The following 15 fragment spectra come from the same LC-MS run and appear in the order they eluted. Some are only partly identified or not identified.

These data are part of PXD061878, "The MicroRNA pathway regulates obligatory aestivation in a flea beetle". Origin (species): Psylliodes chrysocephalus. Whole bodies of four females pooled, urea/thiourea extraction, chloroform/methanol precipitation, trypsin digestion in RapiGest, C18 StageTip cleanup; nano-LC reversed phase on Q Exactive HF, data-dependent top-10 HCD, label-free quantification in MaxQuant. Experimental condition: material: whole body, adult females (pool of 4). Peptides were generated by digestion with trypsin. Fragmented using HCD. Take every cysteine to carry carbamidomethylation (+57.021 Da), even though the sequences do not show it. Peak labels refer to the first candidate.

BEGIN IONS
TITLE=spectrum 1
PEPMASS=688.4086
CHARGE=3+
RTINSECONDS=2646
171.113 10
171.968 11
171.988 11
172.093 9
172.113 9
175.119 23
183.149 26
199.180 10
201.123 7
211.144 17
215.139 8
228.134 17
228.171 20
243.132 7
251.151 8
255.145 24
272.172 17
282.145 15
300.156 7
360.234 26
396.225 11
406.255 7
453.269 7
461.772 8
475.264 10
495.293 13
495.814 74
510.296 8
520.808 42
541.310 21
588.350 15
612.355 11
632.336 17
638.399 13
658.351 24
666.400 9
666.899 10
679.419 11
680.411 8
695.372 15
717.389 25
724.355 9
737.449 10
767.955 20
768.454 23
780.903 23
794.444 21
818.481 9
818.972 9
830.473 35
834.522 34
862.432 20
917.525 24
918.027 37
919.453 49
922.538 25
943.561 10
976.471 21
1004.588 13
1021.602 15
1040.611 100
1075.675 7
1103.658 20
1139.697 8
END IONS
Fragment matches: 175.119 y(1) +R; 360.234 y(3) +GK; 475.264 y(4) +D; 588.350 y(5) +I; 717.389 y(6) +E; 830.473 y(7) +L; 943.561 y(8) +I; 1040.611 y(9) +P; 520.808 y(9)^2; 767.955 y(14)^2; 818.481 y(15)^2 +T; 917.525 y(17)^2 +PT; 228.171 b(2) +VK; 737.449 b(7); 922.538 b(9) +GQ; 461.772 b(9)^2; 1021.602 b(10) +V; 211.144 b(2)-NH3; 510.296 b(5)-NH3; 1004.588 b(10)-NH3; 282.145 PTT-H2O internal; 300.156 PTT internal; 396.225 PLGQ internal; 453.269 PILE internal; 495.293 PLGQV internal; 768.454 y(14)^2 iso1; 918.027 y(17)^2 iso1
What it could be:
* VKPTTPLGQVPILEIDGKR at M+2, probability 0.99
Modifications: none | Protein: glutathione transferase (PSYICH_LOCUS2702, A0A9P0CK29) | Residues: 43-61 | Neutral mass: 2062.204 Da (M+2 peak)

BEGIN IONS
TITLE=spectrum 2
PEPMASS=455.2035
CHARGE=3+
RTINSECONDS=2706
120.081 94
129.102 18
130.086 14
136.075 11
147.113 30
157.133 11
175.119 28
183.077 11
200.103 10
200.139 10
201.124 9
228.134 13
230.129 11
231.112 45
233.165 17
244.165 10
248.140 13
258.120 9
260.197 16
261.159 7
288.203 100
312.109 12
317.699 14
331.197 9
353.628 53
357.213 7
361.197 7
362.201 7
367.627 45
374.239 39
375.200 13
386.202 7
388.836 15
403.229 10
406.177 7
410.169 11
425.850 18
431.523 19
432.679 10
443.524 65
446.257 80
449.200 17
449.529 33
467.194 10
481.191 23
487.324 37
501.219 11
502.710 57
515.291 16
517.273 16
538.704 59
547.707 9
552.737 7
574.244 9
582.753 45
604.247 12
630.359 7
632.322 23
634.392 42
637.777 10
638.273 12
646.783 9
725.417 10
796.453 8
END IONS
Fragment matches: 175.119 y(1) +R; 288.203 y(2) +L; 403.229 y(3) +D; 517.273 y(4) +N; 630.359 y(5) +L; 501.219 y(8)^2 +FGE[+37.9469]; 582.753 y(9)^2 +Y; 388.836 y(9)^3; 646.783 y(10)^2 +Q; 431.523 y(10)^3; 200.103 b(2) +AQ; 386.202 y(3)-NH3; 574.244 y(9)-NH3^2; 637.777 y(10)-H2O^2; 638.273 y(10)-NH3^2; 183.077 b(2)-NH3; 449.200 precursor-H2O^3; 449.529 precursor-NH3^3; 120.081 imm F; 136.075 imm Y
What it could be:
* AQYFGELNDLR plus a calcium ion in place of two protons (+37.947 Da), site not determined, probability 0.90
Protein: Myosin heavy chain, muscle (PSYICH_LOCUS1747, A0A9P0CBR1) | Residues: 1219-1229 | Neutral mass: 1362.589 Da

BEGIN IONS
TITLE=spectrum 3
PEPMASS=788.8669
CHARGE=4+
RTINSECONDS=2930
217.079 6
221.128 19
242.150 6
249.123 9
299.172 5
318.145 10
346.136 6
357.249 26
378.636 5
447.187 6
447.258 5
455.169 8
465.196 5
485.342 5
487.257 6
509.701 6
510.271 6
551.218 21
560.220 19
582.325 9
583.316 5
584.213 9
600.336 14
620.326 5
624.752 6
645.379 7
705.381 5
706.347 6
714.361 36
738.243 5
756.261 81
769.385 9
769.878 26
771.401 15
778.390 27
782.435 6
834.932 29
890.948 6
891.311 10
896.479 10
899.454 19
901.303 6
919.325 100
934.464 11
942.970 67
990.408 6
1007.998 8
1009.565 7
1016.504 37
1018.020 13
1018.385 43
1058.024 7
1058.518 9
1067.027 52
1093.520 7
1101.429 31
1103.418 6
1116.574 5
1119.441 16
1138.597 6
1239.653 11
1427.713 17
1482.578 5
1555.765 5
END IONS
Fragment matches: 357.249 y(3) +PIK; 485.342 y(4) +K; 645.379 y(5) +C; 782.435 y(6) +H; 896.479 y(7) +N; 1009.565 y(8) +L; 1138.597 y(9) +E; 1239.653 y(10) +T; 620.326 y(10)^2; 1427.713 y(12) +GM; 714.361 y(12)^2; 1555.765 y(13) +Q; 778.390 y(13)^2; 834.932 y(14)^2 +I; 899.454 y(15)^2 +E; 942.970 y(16)^2 +S; 1016.504 y(17)^2 +F; 1067.027 y(18)^2 +T; 455.169 b(4); 584.213 b(5) +E; 756.261 b(7) +GD; 378.636 b(7)^2; 919.325 b(8) +Y; 1018.385 b(9) +V; 509.701 b(9)^2; 1119.441 b(10) +T; 560.220 b(10)^2; 1482.578 b(13) +FSE; 769.385 y(13)-H2O^2; 769.878 y(13)-NH3^2; 890.948 y(15)-NH3^2; 934.464 y(16)-NH3^2; 1007.998 y(17)-NH3^2; 1058.024 y(18)-H2O^2; 1058.518 y(18)-NH3^2; 738.243 b(7)-H2O; 1101.429 b(10)-H2O; 551.218 b(10)-H2O^2; 624.752 b(11)-H2O^2; 221.128 TF-CO internal; 242.150 IQ internal; 249.123 TF internal; 299.172 IQG internal; 465.196 TFSE internal
What it could be:
* HGMEEGDYVTFSEIQGMTELNHCKPIK at M+2, probability 0.99
Modifications: only the fixed ones | Protein: E1 ubiquitin-activating enzyme (PSYICH_LOCUS677, A0A9P0CED6) | Residues: 233-259 | Neutral mass: 3151.438 Da (M+2 peak)

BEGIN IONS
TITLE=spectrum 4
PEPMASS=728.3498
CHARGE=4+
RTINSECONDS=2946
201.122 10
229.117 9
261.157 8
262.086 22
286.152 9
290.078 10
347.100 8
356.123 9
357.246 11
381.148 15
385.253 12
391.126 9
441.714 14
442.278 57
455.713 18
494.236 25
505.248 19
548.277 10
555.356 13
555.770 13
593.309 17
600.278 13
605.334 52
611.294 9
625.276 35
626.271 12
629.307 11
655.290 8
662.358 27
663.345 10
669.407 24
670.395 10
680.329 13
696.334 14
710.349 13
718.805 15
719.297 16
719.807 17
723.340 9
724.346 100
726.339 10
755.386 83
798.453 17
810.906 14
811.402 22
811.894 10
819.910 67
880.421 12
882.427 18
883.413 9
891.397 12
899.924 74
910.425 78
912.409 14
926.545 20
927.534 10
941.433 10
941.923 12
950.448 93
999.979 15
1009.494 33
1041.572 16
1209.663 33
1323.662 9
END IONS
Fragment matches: 385.253 y(3) +PLR; 442.278 y(4) +G; 555.356 y(5) +I; 669.407 y(6) +N; 798.453 y(7) +E; 926.545 y(8) +K; 1041.572 y(9) +D; 1209.663 y(11) +PA; 605.334 y(11)^2; 662.358 y(12)^2 +N; 755.386 y(14)^2 +GE; 819.910 y(15)^2 +E; 899.924 y(16)^2 +C; 600.278 y(16)^3; 950.448 y(17)^2 +T; 999.979 y(18)^2 +V; 381.148 b(3) +NEH; 494.236 b(4) +L; 625.276 b(5) +M; 724.346 b(6) +V; 910.425 b(7) +W; 455.713 b(7)^2; 1009.494 b(8) +V; 505.248 b(8)^2; 555.770 b(9)^2 +T; 810.906 y(15)-H2O^2; 811.402 y(15)-NH3^2; 891.397 y(16)-NH3^2; 941.433 y(17)-H2O^2; 941.923 y(17)-NH3^2; 719.807 b(12)-H2O^2; 882.427 a(7); 723.340 precursor-H2O^4; 201.122 VT internal; 262.086 TC internal; 347.100 CEG internal; 391.126 TCE internal
What it could be:
* NEHLMVWVTCEGENPADKENIGPLR at M+2, probability 0.99
Modifications: only the fixed ones | Protein: Sodium/potassium-transporting ATPase subunit beta-2 (PSYICH_LOCUS624, A0A9P0CGP9) | Residues: 227-251 | Neutral mass: 2909.370 Da (M+2 peak)

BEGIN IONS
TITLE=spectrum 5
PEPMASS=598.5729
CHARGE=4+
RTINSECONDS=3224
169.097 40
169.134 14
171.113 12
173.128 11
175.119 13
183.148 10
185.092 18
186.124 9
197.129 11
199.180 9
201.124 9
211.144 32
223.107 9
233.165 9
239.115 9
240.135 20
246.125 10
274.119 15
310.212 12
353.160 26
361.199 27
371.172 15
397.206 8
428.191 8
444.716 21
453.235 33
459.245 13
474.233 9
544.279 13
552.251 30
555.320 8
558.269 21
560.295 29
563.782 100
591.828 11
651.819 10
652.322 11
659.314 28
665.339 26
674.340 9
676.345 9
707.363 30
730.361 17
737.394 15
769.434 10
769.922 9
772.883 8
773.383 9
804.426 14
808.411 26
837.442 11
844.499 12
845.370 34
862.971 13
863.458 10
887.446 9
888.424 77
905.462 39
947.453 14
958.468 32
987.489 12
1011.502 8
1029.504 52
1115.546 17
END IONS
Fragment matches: 555.320 y(5); 591.828 y(11)^2; 737.394 y(14)^2 +GSF; 804.426 b(7); 201.124 y(2)-NH3; 211.144 b(2)-NH3
What it could be:
* KVEYINGLGSFLDANTIHTVAK at M+1, probability 0.35
Neutral mass: 2390.262 Da (M+1 peak)

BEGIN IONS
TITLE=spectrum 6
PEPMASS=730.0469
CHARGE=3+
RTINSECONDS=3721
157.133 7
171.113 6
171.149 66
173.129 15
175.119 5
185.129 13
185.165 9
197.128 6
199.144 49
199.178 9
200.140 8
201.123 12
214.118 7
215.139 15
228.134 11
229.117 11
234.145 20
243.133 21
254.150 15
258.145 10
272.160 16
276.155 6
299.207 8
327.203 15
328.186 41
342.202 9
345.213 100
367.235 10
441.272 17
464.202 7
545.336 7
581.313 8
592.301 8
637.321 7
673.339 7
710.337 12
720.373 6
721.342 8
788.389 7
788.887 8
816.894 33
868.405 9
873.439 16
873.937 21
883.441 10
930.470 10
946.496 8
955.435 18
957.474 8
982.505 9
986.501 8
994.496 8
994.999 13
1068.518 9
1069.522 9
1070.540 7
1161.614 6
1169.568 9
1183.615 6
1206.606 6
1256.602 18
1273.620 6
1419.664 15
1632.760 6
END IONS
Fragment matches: 234.145 y(2) +SK; 464.202 y(4) +DD; 592.301 y(5) +K; 721.342 y(6) +E; 868.405 y(7) +F; 955.435 y(8) +S; 1068.518 y(9) +L; 1169.568 y(10) +T; 1256.602 y(11) +S; 1419.664 y(12) +Y; 710.337 y(12)^2; 788.389 y(14)^2 +GV; 1632.760 y(15) +G; 816.894 y(15)^2; 873.439 y(16)^2 +I; 994.496 y(18)^2 +EL; 199.144 b(2) +VV; 328.186 b(3) +E; 441.272 b(4) +L; 171.149 a(2); 171.113 IG internal; 173.129 LS-CO internal; 197.128 TL-H2O internal; 201.123 LS internal; 214.118 GGV internal; 215.139 TL internal; 228.134 IGG internal; 229.117 VE internal; 243.133 EL internal; 258.145 EK internal; 327.203 IGGV internal; 342.202 VEL internal; 788.887 y(14)^2 iso1; 873.937 y(16)^2 iso1; 994.999 y(18)^2 iso1; 1069.522 y(9) iso1
What it could be:
* VVELIGGVYSTLSFEKDDSK at M+2, probability 0.99
Modifications: none | Protein: Aminopeptidase (PSYICH_LOCUS12118, A0A9P0D8E9) | Residues: 685-704 | Neutral mass: 2187.119 Da (M+2 peak)

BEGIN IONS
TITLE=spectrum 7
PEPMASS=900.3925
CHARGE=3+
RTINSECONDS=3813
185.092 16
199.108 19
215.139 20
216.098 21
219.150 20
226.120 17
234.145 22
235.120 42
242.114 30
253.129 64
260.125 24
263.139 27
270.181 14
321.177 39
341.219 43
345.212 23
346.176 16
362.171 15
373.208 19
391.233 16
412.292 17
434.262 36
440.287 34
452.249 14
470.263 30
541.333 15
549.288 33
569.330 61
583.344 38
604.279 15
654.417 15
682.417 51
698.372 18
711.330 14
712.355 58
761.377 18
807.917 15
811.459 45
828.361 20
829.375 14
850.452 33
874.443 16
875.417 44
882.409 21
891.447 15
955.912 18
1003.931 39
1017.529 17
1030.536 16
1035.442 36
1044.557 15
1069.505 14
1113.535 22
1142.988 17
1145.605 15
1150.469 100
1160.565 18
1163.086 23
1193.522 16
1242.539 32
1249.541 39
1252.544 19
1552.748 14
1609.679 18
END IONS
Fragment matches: 234.145 y(2) +SK; 321.177 y(3) +S; 434.262 y(4) +L; 549.288 y(5) +D; 712.355 y(6) +Y; 875.417 y(7) +Y; 1035.442 y(8) +C; 1150.469 y(9) +D; 1249.541 y(10) +V; 1609.679 y(13) +SSW; 1003.931 y(16)^2 +PHY; 1142.988 y(18)^2 +FM; 1193.522 y(19)^2 +T; 828.361 y(20)^3 +P; 216.098 b(3) +AGS; 242.114 GSP internal; 346.176 PTF internal; 711.330 PTFMPH internal
What it could be:
* AGSPTFMPHYSSWVDCYYDLSSK at M+1, probability 0.99
Modifications: only the fixed ones | Protein: Mitochondrial carrier-like protein 2 (PSYICH_LOCUS2325, A0A9P0CFD0) | Residues: 248-270 | Neutral mass: 2698.156 Da (M+1 peak)

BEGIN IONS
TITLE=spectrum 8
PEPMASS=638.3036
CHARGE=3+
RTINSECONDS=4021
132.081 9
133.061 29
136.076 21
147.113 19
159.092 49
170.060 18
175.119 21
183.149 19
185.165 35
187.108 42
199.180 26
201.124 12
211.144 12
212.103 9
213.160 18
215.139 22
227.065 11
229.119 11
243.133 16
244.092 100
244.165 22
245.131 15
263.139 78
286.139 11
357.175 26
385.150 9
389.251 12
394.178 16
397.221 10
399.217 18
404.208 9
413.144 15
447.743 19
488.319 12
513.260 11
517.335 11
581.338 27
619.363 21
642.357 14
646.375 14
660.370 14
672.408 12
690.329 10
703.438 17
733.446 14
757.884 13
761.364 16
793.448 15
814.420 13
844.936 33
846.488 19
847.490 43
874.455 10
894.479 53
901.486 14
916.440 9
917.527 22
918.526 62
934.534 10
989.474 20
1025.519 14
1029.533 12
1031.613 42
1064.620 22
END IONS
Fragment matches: 175.119 y(1) +R; 660.370 y(6); 399.217 y(7)^2 +H; 894.479 y(8) +P; 447.743 y(8)^2; 1025.519 y(9) +M; 513.260 y(9)^2; 642.357 y(6)-H2O; 136.076 imm Y; 159.092 imm W
What it could be:
* WGADFFYMPHGLTVDR at M+1, probability 0.80
Neutral mass: 1911.889 Da (M+1 peak)

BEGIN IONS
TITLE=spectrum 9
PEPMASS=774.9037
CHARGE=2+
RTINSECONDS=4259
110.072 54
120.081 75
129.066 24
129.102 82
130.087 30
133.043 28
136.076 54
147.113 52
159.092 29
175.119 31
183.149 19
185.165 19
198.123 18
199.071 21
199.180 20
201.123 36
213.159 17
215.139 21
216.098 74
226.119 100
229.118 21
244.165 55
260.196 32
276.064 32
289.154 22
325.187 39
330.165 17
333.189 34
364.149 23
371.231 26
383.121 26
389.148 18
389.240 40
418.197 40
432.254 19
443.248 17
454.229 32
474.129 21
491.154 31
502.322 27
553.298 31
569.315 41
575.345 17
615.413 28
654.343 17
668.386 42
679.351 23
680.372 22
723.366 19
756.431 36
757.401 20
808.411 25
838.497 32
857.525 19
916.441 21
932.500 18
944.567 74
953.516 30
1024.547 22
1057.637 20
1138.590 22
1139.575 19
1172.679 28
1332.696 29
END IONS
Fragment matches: 147.113 y(1) +K; 260.196 y(2) +L; 389.240 y(3) +E; 502.322 y(4) +I; 615.413 y(5) +L; 857.525 y(7) +EI; 944.567 y(8) +S; 1057.637 y(9) +I; 1172.679 y(10) +D; 1332.696 y(11) +C; 216.098 b(2) +TN; 491.154 b(4) +CD; 129.102 y(1)-H2O; 130.087 y(1)-NH3; 371.231 y(3)-H2O; 199.071 b(2)-NH3; 474.129 b(4)-NH3; 330.165 ISE internal; 389.148 CDI internal; 443.248 ISEI internal; 133.043 imm C(cam)
What it could be:
* TNCDISEILIELK at M+1, probability 0.99
Modifications: only the fixed ones | Protein: Serine/threonine-protein phosphatase 4 regulatory subunit 1 (PSYICH_LOCUS6583, A0A9P0GE65) | Residues: 409-421 | Neutral mass: 1547.793 Da (M+1 peak)

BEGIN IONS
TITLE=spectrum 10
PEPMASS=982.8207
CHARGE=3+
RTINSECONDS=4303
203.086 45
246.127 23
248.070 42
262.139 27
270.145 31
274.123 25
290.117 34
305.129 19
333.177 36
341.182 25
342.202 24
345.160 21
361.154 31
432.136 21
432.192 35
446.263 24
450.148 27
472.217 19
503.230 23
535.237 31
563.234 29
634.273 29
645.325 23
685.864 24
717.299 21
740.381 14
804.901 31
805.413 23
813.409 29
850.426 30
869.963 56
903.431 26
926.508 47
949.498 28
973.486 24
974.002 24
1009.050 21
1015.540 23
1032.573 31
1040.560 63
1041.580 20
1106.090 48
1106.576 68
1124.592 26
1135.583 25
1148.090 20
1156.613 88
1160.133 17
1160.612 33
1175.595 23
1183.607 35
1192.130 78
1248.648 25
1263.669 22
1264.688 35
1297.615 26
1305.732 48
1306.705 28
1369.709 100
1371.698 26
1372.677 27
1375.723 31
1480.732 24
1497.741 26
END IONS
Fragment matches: 262.139 y(2) +DK; 333.177 y(3) +A; 446.263 y(4) +L; 850.426 y(8); 949.498 y(9) +V; 1135.583 y(11) +SV; 1369.709 y(13) +PH; 813.409 y(15)^2 +QQ; 869.963 y(16)^2 +L; 926.508 y(17)^2 +L; 1040.560 y(19)^2 +DI; 1106.090 y(20)^2 +M; 1156.613 y(21)^2 +T; 1192.130 y(22)^2 +A; 1248.648 y(23)^2 +L; 203.086 b(2) +MA; 290.117 b(3) +S; 450.148 b(4) +C; 563.234 b(5) +L; 634.273 b(6) +A; 1480.732 y(14)-NH3; 740.381 y(14)-H2O^2; 804.901 y(15)-NH3^2; 1148.090 y(21)-NH3^2; 1183.607 y(22)-NH3^2; 432.136 b(4)-H2O; 717.299 b(7)-H2O; 535.237 a(5); 246.127 CL-CO internal; 248.070 SC internal; 274.123 CL internal; 342.202 DIL internal; 345.160 CLA internal; 361.154 SCL internal; 432.192 ASCL internal
What it could be:
* MASCLATMDILLQQPHSVVASM[+15.9949]VLADK at M+1, probability 0.99
Modifications: oxidation on M22 | Protein: Fatty acid synthase (PSYICH_LOCUS15116, A0A9P0DBQ1) | Residues: 1978-2004 | Neutral mass: 2945.440 Da (M+1 peak)

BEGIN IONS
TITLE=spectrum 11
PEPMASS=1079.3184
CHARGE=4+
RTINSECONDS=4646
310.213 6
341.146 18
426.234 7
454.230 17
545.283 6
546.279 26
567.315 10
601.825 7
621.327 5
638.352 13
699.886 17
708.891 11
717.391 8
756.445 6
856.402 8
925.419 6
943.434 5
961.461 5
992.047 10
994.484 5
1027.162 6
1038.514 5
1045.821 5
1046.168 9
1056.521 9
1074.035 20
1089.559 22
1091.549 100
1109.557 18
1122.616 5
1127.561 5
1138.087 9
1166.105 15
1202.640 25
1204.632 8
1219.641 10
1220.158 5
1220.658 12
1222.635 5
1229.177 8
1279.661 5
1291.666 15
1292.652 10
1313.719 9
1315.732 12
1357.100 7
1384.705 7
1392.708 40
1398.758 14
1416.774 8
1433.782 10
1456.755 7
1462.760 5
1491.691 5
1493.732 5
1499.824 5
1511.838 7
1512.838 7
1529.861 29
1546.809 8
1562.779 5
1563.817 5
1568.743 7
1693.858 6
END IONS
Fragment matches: 717.391 y(6); 1091.549 y(9) +PNY; 546.279 y(9)^2; 1204.632 y(10) +I; 1291.666 y(11) +S; 1074.035 y(19)^2; 1109.557 y(20)^2 +A; 1166.105 y(21)^2 +L; 1222.635 y(22)^2 +I; 1279.661 y(23)^2 +N; 1392.708 y(25)^2 +PE; 1089.559 b(9); 545.283 b(9)^2; 1202.640 b(10) +I; 601.825 b(10)^2; 1315.732 b(11) +I; 1416.774 b(12) +T; 708.891 b(12)^2; 1529.861 b(13) +L; 992.047 b(17)^2; 1398.758 b(12)-H2O; 699.886 b(12)-H2O^2; 1511.838 b(13)-H2O; 1512.838 b(13)-NH3; 1546.809 b(28)-NH3^2; 341.146 PEN internal; 454.230 LPEN internal; 567.315 PENIL internal; 638.352 PENILA internal
What it could be:
* KLVINENYDIITLPENILAPTDDKEAVSIPNYSLVENR at M+1, probability 0.90
Modifications: none | Protein: Troponin I (PSYICH_LOCUS2233, A0A9P0G3I4) | Residues: 311-348 | Neutral mass: 4313.244 Da (M+1 peak)

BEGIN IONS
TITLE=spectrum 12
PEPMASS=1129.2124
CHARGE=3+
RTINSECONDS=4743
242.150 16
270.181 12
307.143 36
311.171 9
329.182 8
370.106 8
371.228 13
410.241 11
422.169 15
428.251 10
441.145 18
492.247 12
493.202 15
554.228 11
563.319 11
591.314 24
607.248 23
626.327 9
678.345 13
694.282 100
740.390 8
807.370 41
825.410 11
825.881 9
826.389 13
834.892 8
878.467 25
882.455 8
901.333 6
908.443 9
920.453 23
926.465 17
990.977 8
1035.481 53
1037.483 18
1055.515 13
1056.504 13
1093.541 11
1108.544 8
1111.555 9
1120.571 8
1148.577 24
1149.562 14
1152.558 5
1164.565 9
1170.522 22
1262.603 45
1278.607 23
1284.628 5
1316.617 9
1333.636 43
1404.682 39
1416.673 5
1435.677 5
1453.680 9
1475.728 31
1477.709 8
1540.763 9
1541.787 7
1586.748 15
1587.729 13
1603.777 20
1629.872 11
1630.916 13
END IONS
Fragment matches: 307.143 y(2) +CK; 422.169 y(3) +D; 493.202 y(4) +A; 607.248 y(5) +N; 694.282 y(6) +S; 807.370 y(7) +I; 920.453 y(8) +L; 1035.481 y(9) +D; 1148.577 y(10) +L; 1262.603 y(11) +N; 1333.636 y(12) +A; 1404.682 y(13) +A; 1475.728 y(14) +A; 1603.777 y(15) +Q; 270.181 b(3) +AVV; 371.228 b(4) +T; 428.251 b(5) +G; 591.314 b(6) +Y; 678.345 b(7) +S; 825.410 b(8) +F; 926.465 b(9) +T; 1055.515 b(10) +E; 1170.522 b(11) +D; 1453.680 b(14) +PSV; 1316.617 y(12)-NH3; 1586.748 y(15)-NH3; 410.241 b(5)-H2O; 908.443 b(9)-H2O; 1037.483 b(10)-H2O; 1435.677 b(14)-H2O; 563.319 a(6); 242.150 LQ internal; 311.171 NTL-H2O internal; 329.182 NTL internal
What it could be:
* AVVTGYSFTEDPSVNTLQAAANLDLISNADCK at M+1, probability 0.95
Modifications: only the fixed ones | Protein: Peptidase S1 domain-containing protein (PSYICH_LOCUS1831, A0A9P0CHU8) | Residues: 149-180 | Neutral mass: 3384.615 Da (M+1 peak)

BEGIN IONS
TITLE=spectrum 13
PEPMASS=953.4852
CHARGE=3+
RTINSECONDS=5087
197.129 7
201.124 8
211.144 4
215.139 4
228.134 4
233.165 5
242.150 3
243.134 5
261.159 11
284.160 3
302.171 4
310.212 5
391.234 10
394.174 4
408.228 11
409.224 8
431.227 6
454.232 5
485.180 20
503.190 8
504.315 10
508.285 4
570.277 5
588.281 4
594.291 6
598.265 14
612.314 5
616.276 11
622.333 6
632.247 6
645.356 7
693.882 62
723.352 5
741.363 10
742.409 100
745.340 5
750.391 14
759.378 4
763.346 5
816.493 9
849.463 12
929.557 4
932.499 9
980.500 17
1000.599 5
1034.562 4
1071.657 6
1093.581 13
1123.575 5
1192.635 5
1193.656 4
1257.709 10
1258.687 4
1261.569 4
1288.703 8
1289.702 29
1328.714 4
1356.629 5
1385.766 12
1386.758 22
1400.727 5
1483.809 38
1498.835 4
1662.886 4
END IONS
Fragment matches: 409.224 y(3) +SFR; 508.285 y(4) +V; 622.333 y(5) +N; 750.391 y(6) +Q; 849.463 y(7) +V; 980.500 y(8) +M; 1093.581 y(9) +I; 1192.635 y(10) +V; 1289.702 y(11) +P; 645.356 y(11)^2; 1386.758 y(12) +P; 693.882 y(12)^2; 1483.809 y(13) +P; 742.409 y(13)^2; 1123.575 y(20)^2; 201.124 b(2) +TV; 302.171 b(3) +T; 612.314 b(5) +FY; 759.378 b(6) +F; 1261.569 b(11); 284.160 b(3)-H2O; 431.227 b(4)-H2O; 594.291 b(5)-H2O; 741.363 b(6)-H2O; 1356.629 b(12)-H2O; 197.129 PV internal; 211.144 IP internal; 215.139 TI internal; 228.134 VQ internal; 310.212 PVI internal; 391.234 PPPV internal; 503.190 PSCGT internal; 504.315 PPPVI internal; 616.276 PSCGTI internal
What it could be:
* TVTFYFPSCGTIPPPVIMVQNVSFR at M+1, probability 0.99
Modifications: only the fixed ones | Protein: ATP-binding cassette sub-family F member 2 (PSYICH_LOCUS14820, A0A9P0GHY1) | Residues: 388-412 | Neutral mass: 2857.434 Da (M+1 peak)

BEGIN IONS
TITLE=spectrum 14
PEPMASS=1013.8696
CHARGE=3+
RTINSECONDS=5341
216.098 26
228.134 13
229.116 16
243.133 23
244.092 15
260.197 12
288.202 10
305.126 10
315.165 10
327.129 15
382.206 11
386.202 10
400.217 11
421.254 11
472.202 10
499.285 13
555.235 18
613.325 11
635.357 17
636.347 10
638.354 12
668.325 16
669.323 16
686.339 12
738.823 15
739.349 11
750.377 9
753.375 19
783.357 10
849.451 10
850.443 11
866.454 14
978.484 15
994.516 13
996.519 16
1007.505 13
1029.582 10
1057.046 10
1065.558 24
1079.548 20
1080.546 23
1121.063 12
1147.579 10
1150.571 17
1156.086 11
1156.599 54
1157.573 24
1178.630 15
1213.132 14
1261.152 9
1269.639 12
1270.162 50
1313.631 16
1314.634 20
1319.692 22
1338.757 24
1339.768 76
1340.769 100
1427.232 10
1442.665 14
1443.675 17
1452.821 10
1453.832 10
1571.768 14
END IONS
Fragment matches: 421.254 y(3) +FVR; 635.357 y(5) +VD; 750.377 y(6) +D; 849.451 y(7) +V; 978.484 y(8) +E; 1079.548 y(9) +T; 1150.571 y(10) +A; 1313.631 y(11) +Y; 1442.665 y(12) +E; 1121.063 y(19)^2; 1156.599 y(20)^2 +A; 1213.132 y(21)^2 +I; 1270.162 y(22)^2 +N; 1319.692 y(23)^2 +V; 1427.232 y(25)^2 +SQ; 400.217 b(4); 499.285 b(5) +V; 613.325 b(6) +N; 1147.579 y(20)-H2O^2; 1261.152 y(22)-H2O^2; 382.206 b(4)-H2O; 1007.505 precursor-NH3^3; 315.165 SQV internal; 386.202 ASQV internal; 1080.546 y(9) iso1; 1314.634 y(11) iso1; 1443.675 y(12) iso1
What it could be:
* LASQVNIAQ[+0.9840]VLSELKEYATEVDVDFVR at M+2, probability 0.80
* LASQVNIAQVLSELKEYATEVDVDFVR at M+3, probability 0.10
Protein: AP complex subunit beta (PSYICH_LOCUS10008, A0A9P0D5F0) | Residues: 346-372 | Neutral mass: 3038.587 Da (M+2 peak)

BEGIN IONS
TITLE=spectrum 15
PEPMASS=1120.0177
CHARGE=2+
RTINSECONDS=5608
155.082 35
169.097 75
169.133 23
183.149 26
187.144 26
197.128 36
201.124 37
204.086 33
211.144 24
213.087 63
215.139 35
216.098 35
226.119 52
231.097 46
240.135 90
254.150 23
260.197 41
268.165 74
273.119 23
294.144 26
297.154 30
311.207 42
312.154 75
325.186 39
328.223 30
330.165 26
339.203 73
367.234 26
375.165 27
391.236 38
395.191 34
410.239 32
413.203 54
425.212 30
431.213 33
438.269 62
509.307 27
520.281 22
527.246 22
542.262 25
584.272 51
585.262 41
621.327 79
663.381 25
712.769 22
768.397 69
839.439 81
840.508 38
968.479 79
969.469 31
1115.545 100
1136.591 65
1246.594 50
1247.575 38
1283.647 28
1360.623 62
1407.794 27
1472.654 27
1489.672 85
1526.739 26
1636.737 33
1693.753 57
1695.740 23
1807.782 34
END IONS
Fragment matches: 260.197 y(2) +LK; 391.236 y(3) +M; 520.281 y(4) +E; 621.327 y(5) +T; 768.397 y(6) +F; 839.439 y(7) +A; 968.479 y(8) +E; 1115.545 y(9) +F; 1246.594 y(10) +M; 1360.623 y(11) +N; 1489.672 y(12) +E; 1636.737 y(13) +F; 1693.753 y(14) +G; 1807.782 y(15) +N; 231.097 b(2) +ET; 330.165 b(3) +V; 431.213 b(4) +T; 1472.654 y(12)-NH3; 213.087 b(2)-H2O; 312.154 b(3)-H2O; 413.203 b(4)-H2O; 527.246 b(5)-H2O; 584.272 b(6)-H2O; 201.124 TV internal; 216.098 TN internal; 273.119 TNG internal
What it could be:
* ETVTNGFENMFEAFTEMLK at M+1, probability 0.90
Modifications: none | Protein: Prostaglandin reductase 1 (PSYICH_LOCUS2883, A0A9P0G8T5) | Residues: 378-396 | Neutral mass: 2238.021 Da (M+1 peak)